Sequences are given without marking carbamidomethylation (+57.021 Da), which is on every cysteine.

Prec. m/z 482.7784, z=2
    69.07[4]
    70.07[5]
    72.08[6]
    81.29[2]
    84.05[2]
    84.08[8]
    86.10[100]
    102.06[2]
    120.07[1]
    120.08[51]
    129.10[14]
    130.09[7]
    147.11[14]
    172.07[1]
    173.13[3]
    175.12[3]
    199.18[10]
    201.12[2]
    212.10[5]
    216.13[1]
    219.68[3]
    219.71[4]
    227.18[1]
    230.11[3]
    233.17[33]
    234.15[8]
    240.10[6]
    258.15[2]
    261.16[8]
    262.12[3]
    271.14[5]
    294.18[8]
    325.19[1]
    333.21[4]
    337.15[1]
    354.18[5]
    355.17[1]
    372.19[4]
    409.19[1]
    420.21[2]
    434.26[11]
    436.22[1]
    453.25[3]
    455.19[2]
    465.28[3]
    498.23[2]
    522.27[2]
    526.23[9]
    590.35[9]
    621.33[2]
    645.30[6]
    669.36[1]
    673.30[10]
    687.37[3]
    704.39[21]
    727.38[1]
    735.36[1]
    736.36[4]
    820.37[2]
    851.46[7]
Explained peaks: 147.11 y1, 234.15 y2, 333.21 y3, 434.26 y4, 590.35 y6, 704.39 y7, 851.46 y8, 261.16 b2, 129.10 y1-H2O, 130.09 y1-NH3, 216.13 y2-H2O, 687.37 y7-NH3, 233.17 a2, 172.07 internal-NG, 173.13 internal-VT-CO, 201.12 internal-VT, 258.15 internal-GVT, 262.12 internal-FN, 271.14 internal-NGV, 372.19 internal-NGVT, 72.08 immonium V, 84.08 immonium K-NH3, 86.10 immonium L/I, 120.08 immonium F
Top candidate: IFNGVTVSK (0.99)
Modifications: none; Molecular formula: C44H73N11O13; Theoretical neutral mass: 963.5389 Da; Error: +3.4 ppm; Source protein: Adipocyte plasma membrane-associated protein Hemomucin (Hmu, Q9VB46); Observed mass: 963.542 Da; Order not shown by the fragments: G4-V5

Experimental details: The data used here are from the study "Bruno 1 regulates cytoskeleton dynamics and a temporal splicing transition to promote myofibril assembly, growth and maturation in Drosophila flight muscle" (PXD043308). organism=Drosophila melanogaster. The sample: material: flight muscle. The protein sample was treated with trypsin for digestion. The peptide ions were fragmented by HCD; the mass spectrometer was Q Exactive HF.